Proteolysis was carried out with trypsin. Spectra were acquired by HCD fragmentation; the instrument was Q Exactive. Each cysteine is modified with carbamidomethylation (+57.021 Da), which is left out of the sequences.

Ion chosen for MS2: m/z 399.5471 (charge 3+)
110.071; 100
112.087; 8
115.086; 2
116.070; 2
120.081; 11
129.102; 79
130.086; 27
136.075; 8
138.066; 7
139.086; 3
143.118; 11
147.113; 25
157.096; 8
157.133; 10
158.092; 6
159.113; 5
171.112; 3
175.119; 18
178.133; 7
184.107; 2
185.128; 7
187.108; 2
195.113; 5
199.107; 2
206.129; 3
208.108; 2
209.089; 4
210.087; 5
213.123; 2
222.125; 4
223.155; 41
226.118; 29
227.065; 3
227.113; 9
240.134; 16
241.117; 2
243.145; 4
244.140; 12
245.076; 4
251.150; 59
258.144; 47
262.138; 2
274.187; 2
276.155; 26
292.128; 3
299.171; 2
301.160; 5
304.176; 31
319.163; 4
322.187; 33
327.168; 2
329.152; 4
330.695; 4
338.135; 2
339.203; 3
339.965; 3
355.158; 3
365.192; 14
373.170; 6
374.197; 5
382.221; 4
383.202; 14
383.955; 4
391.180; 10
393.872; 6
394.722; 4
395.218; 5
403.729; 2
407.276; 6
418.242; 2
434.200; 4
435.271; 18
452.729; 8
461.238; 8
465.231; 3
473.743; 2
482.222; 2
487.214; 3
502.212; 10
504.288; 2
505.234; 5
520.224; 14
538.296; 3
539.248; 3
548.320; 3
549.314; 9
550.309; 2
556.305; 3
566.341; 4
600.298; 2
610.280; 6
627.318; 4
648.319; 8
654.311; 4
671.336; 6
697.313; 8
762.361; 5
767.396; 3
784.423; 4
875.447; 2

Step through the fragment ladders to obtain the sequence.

The uncharged mass of the precursor at m/z 399.5471 (3+) is 1195.619 Da.

y ladder as read from the C-terminus, with water plus a proton (19.018) as the base:
y1 147.113: +128.095 = K
y2 276.155: +129.042 = E
y3 391.180: +115.025 = D
y4 520.224: +129.044 = E
y5 648.319: +128.095 = K
y6 762.361: +114.042 = N
y7 875.447: +113.086 = L/I
Remaining mass between the last y ion and MH+: 321.18 = an unresolved gap

Series: b; read from: N-terminus; start: a proton (1.007):
b2 251.150: +250.143 = a gap that could be H + L/I
b3 322.187: +71.037 = A
b4 435.271: +113.084 = L/I
b5 549.314: +114.043 = N

Together the steps give <gap 250.143>ALNKEDEK, with each open stretch written as its mass. Each L may be isoleucine.

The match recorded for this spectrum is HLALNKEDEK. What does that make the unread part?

- HL: calculated 250.143, observed 250.143
The peptide's calculated mass is 1195.620 Da.

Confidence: 99%
Fragment ions: 110.071 Imm-H; 129.102 y1-H2O; 251.150 b2; 258.144 y2-H2O; 223.155 a2; 322.187 b3; 304.176 b3-H2O; 130.086 y1-NH3; 276.155 y2; 147.113 y1; 435.271 b4; 520.224 y4; 502.212 y4-H2O; 157.133 internal LA-CO; 391.180 y3; 549.314 b5; 452.729 b8-NH3++; 648.319 y5; 461.238 b8++; 185.128 internal LA; 373.170 y3-H2O; 407.276 a4; 393.872 precursor-NH3+++; 762.361 y6; 395.218 b7-NH3++; 394.722 b7-H2O++; 243.145 internal NK; 245.076 internal ED; 330.695 b6-NH3++; 487.214 internal NKED; 465.231 y8-NH3++; 227.065 internal ED-H2O; 299.171 internal ALN; 473.743 y8++; 875.447 y7; 403.729 b7++